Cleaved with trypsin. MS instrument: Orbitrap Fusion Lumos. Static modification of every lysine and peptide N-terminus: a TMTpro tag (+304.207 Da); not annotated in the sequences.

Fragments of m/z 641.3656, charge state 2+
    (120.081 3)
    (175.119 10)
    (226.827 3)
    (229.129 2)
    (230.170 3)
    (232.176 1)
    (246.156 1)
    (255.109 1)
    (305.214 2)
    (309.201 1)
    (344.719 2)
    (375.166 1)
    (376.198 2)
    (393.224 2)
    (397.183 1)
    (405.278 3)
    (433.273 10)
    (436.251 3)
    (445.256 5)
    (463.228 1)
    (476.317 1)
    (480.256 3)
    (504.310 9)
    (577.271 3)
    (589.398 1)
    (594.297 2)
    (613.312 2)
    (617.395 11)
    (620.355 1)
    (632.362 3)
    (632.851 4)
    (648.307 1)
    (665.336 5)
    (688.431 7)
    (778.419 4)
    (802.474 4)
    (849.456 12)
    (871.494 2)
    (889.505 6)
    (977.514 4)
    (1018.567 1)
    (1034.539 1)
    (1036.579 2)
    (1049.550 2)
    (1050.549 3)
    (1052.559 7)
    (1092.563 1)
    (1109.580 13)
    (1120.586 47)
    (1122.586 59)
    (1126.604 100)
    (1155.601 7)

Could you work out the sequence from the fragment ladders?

Precursor neutral mass is 1280.717 Da (m/z 641.3656, charge state 2+).

y series, C-terminal residue first, counted from water plus a proton (19.018):
y1 175.119: +156.101 = R
y2 246.156: +71.037 = A
y3 393.224: +147.068 = F
y4 480.256: +87.032 = S
y5 594.297: +114.041 = N
y6 665.336: +71.039 = A
y7 778.419: +113.083 = L/I
y8 849.456: +71.037 = A
Taking the last y ion from MH+ leaves 432.27 = Q with the terminal +304.21

b ladder from the N-terminus, baseline proton = 1.007:
b1 433.273: +432.266 = Q with the terminal +304.21
b2 504.310: +71.037 = A
b3 617.395: +113.085 = L/I
b4 688.431: +71.036 = A
b5 802.474: +114.043 = N
b6 889.505: +87.031 = S
b7 1036.579: +147.074 = F
Beyond the last b ion, up to the whole peptide (MH+, less water): 227.13 = possibly A + R, or L/I + N, or Q + V

Matched peptide: QAIANSFAR. Calculated mass: 1280.716 Da. These steps cannot tell L from I.

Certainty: almost certain
Marked peaks:
m/z 120.081: immonium F
m/z 175.119: y1+
m/z 229.129: y2-NH3+
m/z 246.156: y2+
m/z 305.214: cleaved tag
m/z 376.198: y3-NH3+
m/z 393.224: y3+
m/z 405.278: a1+
m/z 433.273: b1+
m/z 463.228: y4-NH3+
m/z 476.317: a2+
m/z 480.256: y4+
m/z 504.310: b2+
m/z 577.271: y5-NH3+
m/z 589.398: a3+
m/z 594.297: y5+
m/z 617.395: b3+
m/z 632.362: precursor-H2O++
m/z 632.851: precursor-NH3++
m/z 648.307: y6-NH3+
m/z 665.336: y6+
m/z 688.431: b4+
m/z 778.419: y7+
m/z 802.474: b5+
m/z 849.456: y8+
m/z 871.494: b6-H2O+
m/z 889.505: b6+
m/z 1018.567: b7-H2O+
m/z 1036.579: b7+